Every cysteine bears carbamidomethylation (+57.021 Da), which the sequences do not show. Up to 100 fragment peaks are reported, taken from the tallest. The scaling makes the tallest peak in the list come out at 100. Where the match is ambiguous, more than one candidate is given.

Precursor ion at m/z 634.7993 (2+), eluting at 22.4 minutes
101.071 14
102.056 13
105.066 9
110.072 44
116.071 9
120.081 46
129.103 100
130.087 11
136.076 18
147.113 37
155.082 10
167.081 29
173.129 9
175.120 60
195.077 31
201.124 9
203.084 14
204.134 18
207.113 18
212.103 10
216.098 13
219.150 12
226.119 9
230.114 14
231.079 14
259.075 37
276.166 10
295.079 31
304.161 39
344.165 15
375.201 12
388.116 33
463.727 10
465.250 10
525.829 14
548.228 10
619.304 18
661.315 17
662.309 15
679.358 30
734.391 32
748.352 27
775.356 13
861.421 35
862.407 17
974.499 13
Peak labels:
* 175.120 = y1 +R
* 276.166 = y2 +T
* 619.304 = y5 +VDE
* 748.352 = y6 +E
* 861.421 = y7 +L
* 974.499 = y8 +I
* 295.079 = b2 +M[+15.9949]M[+15.9949]
* 231.079 = b2-64
* 344.165 = b3-64
* 102.056 = immonium E
Sequence: M[+15.9949]M[+15.9949]ILEVDETR
How sure: high, 99%
Alternative assignments: -
Modified residues: oxidation on M1 and oxidation on M2
Elemental formula: C51H89N13O20S2
Monoisotopic mass: 1267.5788 Da
Error: +4.1 ppm
Matched intensity: 23%
Bonds covered: 6 of 9
Source protein: Protein diaphanous homolog 3 (DIAPH3, Q9NSV4)
Position in protein: 739-748
Organism: Homo sapiens

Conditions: Sampled organism(s): Homo sapiens. Sample details: strain: 5-8F nasopharyngeal carcinoma cell line; material: cell lysate; health: nasopharyngeal carcinoma; extract: anti-EphA2 co-immunoprecipitate, SDS-PAGE in-gel tryptic digest. The enzyme used for digestion was trypsin. Run on Q Exactive, fragmented with HCD.